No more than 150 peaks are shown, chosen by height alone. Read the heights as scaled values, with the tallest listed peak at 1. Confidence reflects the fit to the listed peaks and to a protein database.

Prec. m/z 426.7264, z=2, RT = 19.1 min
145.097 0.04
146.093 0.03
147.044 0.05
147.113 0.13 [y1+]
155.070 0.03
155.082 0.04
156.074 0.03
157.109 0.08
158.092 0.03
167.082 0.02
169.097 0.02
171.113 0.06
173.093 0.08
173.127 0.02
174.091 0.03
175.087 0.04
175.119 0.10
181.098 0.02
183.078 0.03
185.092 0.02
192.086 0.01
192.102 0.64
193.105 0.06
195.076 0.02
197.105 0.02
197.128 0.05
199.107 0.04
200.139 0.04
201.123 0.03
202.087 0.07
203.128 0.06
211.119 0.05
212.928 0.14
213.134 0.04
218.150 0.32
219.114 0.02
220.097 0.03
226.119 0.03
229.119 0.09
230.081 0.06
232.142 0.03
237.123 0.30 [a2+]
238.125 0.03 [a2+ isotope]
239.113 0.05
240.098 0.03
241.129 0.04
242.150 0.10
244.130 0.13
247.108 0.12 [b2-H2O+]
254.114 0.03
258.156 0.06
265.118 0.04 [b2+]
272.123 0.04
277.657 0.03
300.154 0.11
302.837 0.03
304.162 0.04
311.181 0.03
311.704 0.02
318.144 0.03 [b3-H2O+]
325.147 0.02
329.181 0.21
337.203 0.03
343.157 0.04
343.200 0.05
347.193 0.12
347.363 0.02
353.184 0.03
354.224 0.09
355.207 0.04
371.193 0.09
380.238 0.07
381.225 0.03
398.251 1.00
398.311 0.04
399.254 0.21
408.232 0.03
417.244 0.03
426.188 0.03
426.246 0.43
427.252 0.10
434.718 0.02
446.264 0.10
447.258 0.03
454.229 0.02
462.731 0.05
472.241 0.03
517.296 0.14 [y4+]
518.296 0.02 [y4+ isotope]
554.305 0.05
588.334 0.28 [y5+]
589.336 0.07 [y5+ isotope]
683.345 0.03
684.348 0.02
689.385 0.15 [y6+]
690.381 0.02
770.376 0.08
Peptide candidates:
- YTALEQK 90%
Mods: none | Precursor mass error: -0.7 ppm | Explained intensity: 17% | Bonds covered: 4 of 6 | Taxon: Homo sapiens | Neutral mass: 851.438 Da | Order not shown by the fragments: L4-Q6

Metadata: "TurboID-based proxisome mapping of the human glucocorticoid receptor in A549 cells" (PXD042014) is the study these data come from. Origin (species): Homo sapiens. Sample conditions: strain: A549; material: cells; extract: streptavidin pull-down of biotinylated proteins. Proteolysis was carried out with trypsin. Fragment spectra were generated by HCD and measured on Q Exactive HF.